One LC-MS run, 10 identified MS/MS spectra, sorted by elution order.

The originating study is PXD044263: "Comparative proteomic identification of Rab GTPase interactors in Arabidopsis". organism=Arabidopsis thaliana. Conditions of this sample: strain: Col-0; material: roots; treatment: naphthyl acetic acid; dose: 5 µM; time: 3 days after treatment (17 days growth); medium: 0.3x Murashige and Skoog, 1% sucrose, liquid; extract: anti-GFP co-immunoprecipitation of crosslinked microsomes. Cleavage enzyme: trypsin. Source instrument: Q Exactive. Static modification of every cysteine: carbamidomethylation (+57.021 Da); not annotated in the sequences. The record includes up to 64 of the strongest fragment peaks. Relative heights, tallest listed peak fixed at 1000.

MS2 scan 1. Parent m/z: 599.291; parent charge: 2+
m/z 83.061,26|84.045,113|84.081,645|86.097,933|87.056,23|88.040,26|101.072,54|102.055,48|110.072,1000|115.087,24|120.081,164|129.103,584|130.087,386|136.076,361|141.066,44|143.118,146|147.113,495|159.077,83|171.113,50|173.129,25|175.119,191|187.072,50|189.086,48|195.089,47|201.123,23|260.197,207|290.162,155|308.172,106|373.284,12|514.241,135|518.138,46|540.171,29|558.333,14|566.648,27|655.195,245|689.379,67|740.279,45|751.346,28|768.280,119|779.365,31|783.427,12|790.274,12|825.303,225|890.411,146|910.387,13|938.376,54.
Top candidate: GIHGDDDDILK, probability 0.99
Cleavages seen: 5 of 10 | Order not fixed by the main ion series: G1-I2, G4-D8
Ions assigned: {"immonium K-NH3": 84.081, "immonium L/I": 86.097, "immonium D": 88.040, "immonium H": 110.072, "y1-H2O+": 129.103, "y1-NH3+": 130.087, "a2+": 143.118, "y1+": 147.113, "b2+": 171.113, "int(HG)": 195.089, "y2+": 260.197, "b3-H2O+": 290.162, "b3+": 308.172, "y3+": 373.284, "y9++": 514.241, "b8+": 825.303, "y8+": 890.411, "a9+": 910.387, "b9+": 938.376}

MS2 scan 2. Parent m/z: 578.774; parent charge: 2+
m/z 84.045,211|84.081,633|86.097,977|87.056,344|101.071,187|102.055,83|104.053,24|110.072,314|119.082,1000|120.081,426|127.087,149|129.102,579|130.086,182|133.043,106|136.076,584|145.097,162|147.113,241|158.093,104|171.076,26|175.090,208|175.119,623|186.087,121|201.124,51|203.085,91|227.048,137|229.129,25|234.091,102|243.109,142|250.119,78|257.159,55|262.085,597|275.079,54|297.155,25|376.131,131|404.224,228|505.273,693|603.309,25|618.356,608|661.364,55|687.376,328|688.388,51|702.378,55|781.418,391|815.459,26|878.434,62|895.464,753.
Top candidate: TCNYLTSAAR, probability 0.99
Cleavages seen: 6 of 9 | Protein's organism: Arabidopsis thaliana | Order not fixed by the main ion series: T1-C2, S7-A9
Ions assigned: {"immonium L/I": 86.097, "immonium N": 87.056, "immonium C(cam)": 133.043, "immonium Y": 136.076, "y1-NH3+": 158.093, "y1+": 175.119, "y2-NH3+": 229.129, "a2+": 234.091, "b2+": 262.085, "int(CN)": 275.079, "b3+": 376.131, "y4+": 404.224, "y5+": 505.273, "y6+": 618.356, "y7+": 781.418, "y8-NH3+": 878.434, "y8+": 895.464}

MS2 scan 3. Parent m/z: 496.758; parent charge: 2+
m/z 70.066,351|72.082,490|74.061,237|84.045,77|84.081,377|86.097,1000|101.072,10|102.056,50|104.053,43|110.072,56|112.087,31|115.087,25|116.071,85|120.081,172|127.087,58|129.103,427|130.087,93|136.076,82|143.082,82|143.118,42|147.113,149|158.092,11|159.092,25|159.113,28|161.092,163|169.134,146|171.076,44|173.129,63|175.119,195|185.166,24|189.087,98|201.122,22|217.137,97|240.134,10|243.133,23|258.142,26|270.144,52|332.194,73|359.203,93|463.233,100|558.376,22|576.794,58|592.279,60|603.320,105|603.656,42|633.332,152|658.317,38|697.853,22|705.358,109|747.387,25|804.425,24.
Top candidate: TSVLEMGQK, probability 0.99
Cleavages seen: 6 of 8 | Order not fixed by the main ion series: T1-S2, G7-Q8
Ions assigned: {"immonium V": 72.082, "a1+": 74.061, "immonium E-H2O": 84.045, "immonium K-NH3": 84.081, "immonium L/I": 86.097, "immonium Q": 101.072, "immonium E": 102.056, "immonium M": 104.053, "y1-H2O+": 129.103, "y1-NH3+": 130.087, "y1+": 147.113, "a2+": 161.092, "b2-H2O+": 171.076, "b2+": 189.087, "int(LE)": 243.133, "y2-NH3+": 258.142, "b3-H2O+": 270.144, "y3+": 332.194, "y4+": 463.233, "y5+": 592.279, "y6+": 705.358, "y7+": 804.425}

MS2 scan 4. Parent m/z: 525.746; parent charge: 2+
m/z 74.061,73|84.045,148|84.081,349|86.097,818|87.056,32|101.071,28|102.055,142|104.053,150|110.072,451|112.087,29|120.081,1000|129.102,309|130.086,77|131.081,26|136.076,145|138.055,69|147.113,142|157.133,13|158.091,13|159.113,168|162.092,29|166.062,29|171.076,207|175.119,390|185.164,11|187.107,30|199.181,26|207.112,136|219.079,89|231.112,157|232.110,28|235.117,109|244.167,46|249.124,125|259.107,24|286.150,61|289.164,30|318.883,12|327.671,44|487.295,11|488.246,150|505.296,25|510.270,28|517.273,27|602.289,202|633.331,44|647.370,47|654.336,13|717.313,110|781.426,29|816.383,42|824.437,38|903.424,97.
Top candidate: FSPRNCNR, probability 0.98
Cleavages seen: 4 of 7 | Protein's organism: Arabidopsis thaliana | Order not fixed by the main ion series: P3-C6
Ions assigned: {"immonium N": 87.056, "immonium R-NH3": 112.087, "immonium F": 120.081, "y1-NH3+": 158.091, "y1+": 175.119, "a2+": 207.112, "y2+": 289.164, "y6+": 816.383, "y7+": 903.424}

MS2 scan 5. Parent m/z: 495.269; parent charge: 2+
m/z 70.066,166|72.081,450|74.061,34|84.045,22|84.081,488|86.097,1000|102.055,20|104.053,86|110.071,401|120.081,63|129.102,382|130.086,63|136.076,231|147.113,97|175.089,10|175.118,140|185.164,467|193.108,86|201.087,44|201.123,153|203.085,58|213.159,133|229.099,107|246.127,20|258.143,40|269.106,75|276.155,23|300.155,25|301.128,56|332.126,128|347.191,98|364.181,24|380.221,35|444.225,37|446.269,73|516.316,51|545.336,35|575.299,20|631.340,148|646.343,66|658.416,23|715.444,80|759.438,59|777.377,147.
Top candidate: LVMAEVAEK, probability 0.99
Cleavages seen: 7 of 8 | Order not fixed by the main ion series: L1-V2
Ions assigned: {"immonium V": 72.081, "immonium E-H2O": 84.045, "immonium K-NH3": 84.081, "immonium L/I": 86.097, "immonium E": 102.055, "immonium M": 104.053, "y1-H2O+": 129.102, "y1-NH3+": 130.086, "y1+": 147.113, "int(MA-CO)": 175.089, "a2+": 185.164, "int(AE)": 201.087, "int(MA)": 203.085, "b2+": 213.159, "y2-H2O+": 258.143, "y2+": 276.155, "int(AEV)": 300.155, "int(MAE)": 332.126, "y3+": 347.191, "y4+": 446.269, "y5+": 575.299, "y6+": 646.343, "y7+": 777.377}

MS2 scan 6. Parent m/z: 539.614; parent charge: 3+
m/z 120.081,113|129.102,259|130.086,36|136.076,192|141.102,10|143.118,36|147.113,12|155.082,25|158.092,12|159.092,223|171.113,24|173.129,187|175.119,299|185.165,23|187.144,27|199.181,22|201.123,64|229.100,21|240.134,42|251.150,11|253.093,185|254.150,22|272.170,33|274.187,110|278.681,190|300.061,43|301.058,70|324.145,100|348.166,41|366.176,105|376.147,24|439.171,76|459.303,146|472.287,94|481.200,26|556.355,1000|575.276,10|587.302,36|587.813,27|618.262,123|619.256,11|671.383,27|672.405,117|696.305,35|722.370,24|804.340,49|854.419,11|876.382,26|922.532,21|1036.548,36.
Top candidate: GSIWHDLHDPGVKR, probability 0.99
Cleavages seen: 7 of 13 | Order not fixed by the main ion series: G1-W4, L7-H8, G11-K13
Ions assigned: {"int(PG)": 155.082, "y1-NH3+": 158.092, "immonium W": 159.092, "int(SI-CO)": 173.129, "y1+": 175.119, "int(SI)": 201.123, "b3-H2O+": 240.134, "int(LH)": 251.150, "int(HD)": 253.093, "int(PGV)": 254.150, "y5++": 278.681, "int(WH)": 324.145, "int(HDL)": 366.176, "int(WHD)": 439.171, "y4+": 459.303, "int(DLHD)": 481.200, "y5+": 556.355, "y10++": 587.302, "y6+": 671.383, "b6+": 696.305, "y9+": 1036.548}

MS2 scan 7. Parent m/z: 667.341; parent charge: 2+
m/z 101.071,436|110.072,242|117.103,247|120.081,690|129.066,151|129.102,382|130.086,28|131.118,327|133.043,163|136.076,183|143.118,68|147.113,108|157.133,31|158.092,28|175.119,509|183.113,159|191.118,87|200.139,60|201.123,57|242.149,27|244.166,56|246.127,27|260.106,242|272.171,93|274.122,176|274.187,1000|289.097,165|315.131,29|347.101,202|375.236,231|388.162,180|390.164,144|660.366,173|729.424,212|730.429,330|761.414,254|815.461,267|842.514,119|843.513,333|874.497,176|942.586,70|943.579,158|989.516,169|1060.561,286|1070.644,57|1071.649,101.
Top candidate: LCADLTGLDLSR, probability 0.99
Cleavages seen: 7 of 11 | Order not fixed by the main ion series: L1-C2, G7-D9, L10-S11
Ions assigned: {"immonium C(cam)": 133.043, "y1-NH3+": 158.092, "y1+": 175.119, "a2+": 246.127, "b2+": 274.122, "int(CAD)": 347.101, "y3+": 375.236, "y6+": 660.366, "y7+": 761.414, "y8+": 874.497, "y9+": 989.516, "y10+": 1060.561}

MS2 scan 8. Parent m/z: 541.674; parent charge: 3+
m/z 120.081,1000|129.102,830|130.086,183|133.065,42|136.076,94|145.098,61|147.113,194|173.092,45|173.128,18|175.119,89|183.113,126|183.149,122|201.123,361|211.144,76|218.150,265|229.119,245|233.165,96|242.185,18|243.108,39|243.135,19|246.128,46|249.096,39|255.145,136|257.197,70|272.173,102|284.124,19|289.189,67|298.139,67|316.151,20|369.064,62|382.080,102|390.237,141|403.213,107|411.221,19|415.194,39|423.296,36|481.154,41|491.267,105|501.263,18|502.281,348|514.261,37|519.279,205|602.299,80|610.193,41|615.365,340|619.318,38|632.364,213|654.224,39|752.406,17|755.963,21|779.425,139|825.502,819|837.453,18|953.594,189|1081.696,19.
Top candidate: LDLSLKKPIIVMPR, probability 0.98
Cleavages seen: 9 of 13 | Order not fixed by the main ion series: L1-D2, L3-L5, P8-I9
Ions assigned: {"y1+": 175.119, "a2+": 201.123, "b2+": 229.119, "y2-NH3+": 255.145, "y2+": 272.173, "int(DLS-H2O)": 298.139, "int(DLS)": 316.151, "y3+": 403.213, "b4-H2O+": 411.221, "int(PIIV)": 423.296, "y4+": 502.281, "y5+": 615.365, "y7+": 825.502, "y8+": 953.594, "y9+": 1081.696}
Apparently also in the isolation window: TAQNVEEAFIETAAK [z=3] - y1+ 147.113, b2+ 173.092, y2+ 218.150, y3+ 289.189, y4+ 390.237, b4+ 415.194, b5+ 514.261, y5+ 519.279, y6+ 632.364

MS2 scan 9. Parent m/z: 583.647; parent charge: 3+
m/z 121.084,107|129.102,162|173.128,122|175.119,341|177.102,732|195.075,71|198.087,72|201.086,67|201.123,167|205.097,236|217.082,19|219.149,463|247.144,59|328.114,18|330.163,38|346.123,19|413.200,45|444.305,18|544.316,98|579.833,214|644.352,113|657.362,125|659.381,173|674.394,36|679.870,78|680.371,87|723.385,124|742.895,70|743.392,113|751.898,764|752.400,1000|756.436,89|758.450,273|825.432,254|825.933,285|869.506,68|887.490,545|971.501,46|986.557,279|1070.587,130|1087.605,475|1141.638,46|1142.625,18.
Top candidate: VFGSAEASNLVTELRR, probability 0.99
Cleavages seen: 10 of 15 | Order not fixed by the main ion series: S8-V11, T12-E13, L14-R15
Ions assigned: {"int(VT-CO)": 173.128, "y1+": 175.119, "int(AE)": 201.086, "int(VT)": 201.123, "a2+": 219.149, "b2+": 247.144, "int(VTE)": 330.163, "y3+": 444.305, "y9++": 544.316, "y10++": 579.833, "y11++": 644.352, "y5-NH3+": 657.362, "y5+": 674.394, "y12++": 679.870, "y12++ iso1": 680.371, "y13++": 723.385, "y14-H2O++": 742.895, "y14-NH3++": 743.392, "y14++": 751.898, "y14++ iso1": 752.400, "y6-NH3+": 756.436, "y15++": 825.432, "y15++ iso1": 825.933, "y9-NH3+": 1070.587, "y10-NH3+": 1141.638}
Apparently also in the isolation window: GFETDITVEVNEIKR [z=3] - b2+ 205.097, y5+ 659.381, y6+ 758.450, y7+ 887.490, y8+ 986.557, y9+ 1087.605

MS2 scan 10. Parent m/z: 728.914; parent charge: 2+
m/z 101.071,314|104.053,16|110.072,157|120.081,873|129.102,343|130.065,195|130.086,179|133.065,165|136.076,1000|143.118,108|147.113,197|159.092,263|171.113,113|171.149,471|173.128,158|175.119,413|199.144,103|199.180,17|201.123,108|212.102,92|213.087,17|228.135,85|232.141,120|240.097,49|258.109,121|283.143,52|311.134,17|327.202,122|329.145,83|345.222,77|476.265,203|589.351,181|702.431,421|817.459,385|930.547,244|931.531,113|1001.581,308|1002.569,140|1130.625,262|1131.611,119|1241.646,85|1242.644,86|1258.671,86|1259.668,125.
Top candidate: VVQEALDLLMLGR, probability 0.99
Cleavages seen: 11 of 12 | Order not fixed by the main ion series: none
Ions assigned: {"immonium Q": 101.071, "immonium M": 104.053, "a2+": 171.149, "y1+": 175.119, "b2+": 199.144, "y2+": 232.141, "int(QEA-H2O)": 311.134, "b3+": 327.202, "int(QEA)": 329.145, "y3+": 345.222, "y4+": 476.265, "y5+": 589.351, "y6+": 702.431, "y7+": 817.459, "y8+": 930.547, "y9+": 1001.581, "y10+": 1130.625, "y11-NH3+": 1241.646, "y11-NH3+ iso1": 1242.644, "y11+": 1258.671, "y11+ iso1": 1259.668}